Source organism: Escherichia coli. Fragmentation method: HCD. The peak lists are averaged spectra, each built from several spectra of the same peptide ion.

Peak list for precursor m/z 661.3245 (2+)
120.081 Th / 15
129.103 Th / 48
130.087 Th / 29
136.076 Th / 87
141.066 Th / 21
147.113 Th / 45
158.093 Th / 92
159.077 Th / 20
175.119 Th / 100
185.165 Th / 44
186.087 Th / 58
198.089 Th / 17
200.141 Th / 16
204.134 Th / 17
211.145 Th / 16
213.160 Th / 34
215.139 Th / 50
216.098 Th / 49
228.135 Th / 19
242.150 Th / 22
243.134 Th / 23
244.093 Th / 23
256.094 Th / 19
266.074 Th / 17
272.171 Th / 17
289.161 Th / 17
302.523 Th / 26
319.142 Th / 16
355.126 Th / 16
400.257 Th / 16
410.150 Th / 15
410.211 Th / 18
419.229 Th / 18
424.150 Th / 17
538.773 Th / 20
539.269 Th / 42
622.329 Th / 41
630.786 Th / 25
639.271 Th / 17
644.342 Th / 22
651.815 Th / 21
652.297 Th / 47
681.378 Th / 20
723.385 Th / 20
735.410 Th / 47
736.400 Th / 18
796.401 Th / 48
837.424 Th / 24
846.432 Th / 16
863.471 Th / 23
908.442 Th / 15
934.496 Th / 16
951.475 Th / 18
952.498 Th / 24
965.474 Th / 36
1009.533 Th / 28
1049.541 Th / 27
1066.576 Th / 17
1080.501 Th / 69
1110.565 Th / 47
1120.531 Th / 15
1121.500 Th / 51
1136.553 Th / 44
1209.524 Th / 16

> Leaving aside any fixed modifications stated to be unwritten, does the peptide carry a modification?
Yes, modified as follows: carbamidomethylation on C8.

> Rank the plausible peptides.
NASDAQLC(+57.02)TTLK
ID confidence: almost certain, 99%

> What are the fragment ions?
129.103 -> y1-H2O; 130.087 -> y1-NH3; 147.113 -> y1; 158.093 -> a2; 186.087 -> b2; 256.094 -> b3-NH3; 622.329 -> y5; 652.297 -> prec-H2O²⁺; 735.410 -> y6; 846.432 -> y7-NH3; 863.471 -> y7; 934.496 -> y8; 1049.541 -> y9; 1136.553 -> y10

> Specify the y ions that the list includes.
y1, y5, y6, y7, y8, y9 and y10.

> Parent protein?
tRNA(Met) cytidine acetyltransferase TmcA (tmcA, P76562), residues 619 to 630.

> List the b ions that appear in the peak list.
b2.

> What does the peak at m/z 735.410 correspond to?
The identity of the m/z 735.410 peak is y6: the last 6 residues (LCTTLK), charge 1+.